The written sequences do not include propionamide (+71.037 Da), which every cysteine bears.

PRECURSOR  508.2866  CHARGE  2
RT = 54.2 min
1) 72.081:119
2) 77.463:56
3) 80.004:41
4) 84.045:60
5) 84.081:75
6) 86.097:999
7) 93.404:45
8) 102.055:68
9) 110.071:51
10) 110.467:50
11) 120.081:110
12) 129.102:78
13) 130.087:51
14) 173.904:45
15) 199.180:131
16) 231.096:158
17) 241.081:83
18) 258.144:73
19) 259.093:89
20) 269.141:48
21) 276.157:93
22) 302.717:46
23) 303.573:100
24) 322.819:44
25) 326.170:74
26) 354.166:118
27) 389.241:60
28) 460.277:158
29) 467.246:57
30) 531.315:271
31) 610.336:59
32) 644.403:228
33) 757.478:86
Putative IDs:
#1 EELLAALEK: 0.99
Modifications: none
Theoretical neutral mass: 1014.5597 Da
Bonds covered: 6 of 8
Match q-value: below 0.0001
Protein: Niban apoptosis regulator 3 (NIBAN3, F1MTH8)
Protein positions: 297-305
Organism: Bos taurus
Observed mass: 1014.559 Da
Explained peaks:
  84.045 imm(E-H2O)
  84.081 imm(K-NH3)
  86.097 imm(L/I)
  102.055 a1
  129.102 y1-H2O
  130.087 y1-NH3
  231.096 a2
  241.081 b2-H2O
  258.144 y2-H2O
  259.093 b2
  276.157 y2
  354.166 b3-H2O
  389.241 y3
  460.277 y4
  467.246 b4-H2O
  531.315 y5
  644.403 y6
  757.478 y7

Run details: Derived from Bos taurus. Proteins were cut into peptides with trypsin. Measurements were performed with Q Exactive HF as the instrument.